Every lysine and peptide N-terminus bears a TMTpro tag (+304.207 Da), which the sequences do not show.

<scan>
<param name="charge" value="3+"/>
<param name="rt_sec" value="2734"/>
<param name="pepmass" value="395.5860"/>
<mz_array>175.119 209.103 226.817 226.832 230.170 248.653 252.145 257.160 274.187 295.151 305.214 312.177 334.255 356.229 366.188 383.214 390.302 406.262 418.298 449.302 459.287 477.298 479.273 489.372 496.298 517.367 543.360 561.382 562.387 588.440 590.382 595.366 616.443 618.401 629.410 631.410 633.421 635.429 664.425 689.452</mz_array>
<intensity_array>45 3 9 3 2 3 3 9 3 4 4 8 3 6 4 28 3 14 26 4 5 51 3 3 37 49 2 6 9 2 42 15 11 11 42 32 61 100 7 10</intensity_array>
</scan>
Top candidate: TALVIAHR
ID confidence: 0.99
Mods: only the fixed ones
Theoretical neutral mass: 1183.7362 Da
Precursor mass error: -0.0 ppm
Backbone bonds with an ion: 7 of 7
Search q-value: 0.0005
Organism: Bdellovibrio bacteriovorus
Measured neutral mass: 1183.736 Da
Residues the ladder does not order: none
Identified fragments: {"175.119": "y(1)", "209.103": "int(AH)", "248.653": "y(4)^2", "295.151": "y(2)-17", "305.214": "tag ion", "312.177": "y(2)", "366.188": "y(3)-17", "383.214": "y(3)", "406.262": "b(1)", "449.302": "a(2)", "459.287": "b(2)-18", "477.298": "b(2)", "479.273": "y(4)-17", "496.298": "y(4)", "562.387": "a(3)", "590.382": "b(3)", "595.366": "y(5)", "689.452": "b(4)"}

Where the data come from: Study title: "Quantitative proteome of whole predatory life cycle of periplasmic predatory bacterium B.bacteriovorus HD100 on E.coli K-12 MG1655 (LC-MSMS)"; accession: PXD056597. Sample source (organism): Bdellovibrio bacteriovorus HD100. Sample conditions: strain: HD100 and K-12 MG1655; material: cell pellet; genotype: wild type; medium: Ca/HEPES buffer. enzyme=trypsin. Analysis was carried out on Orbitrap Fusion Lumos.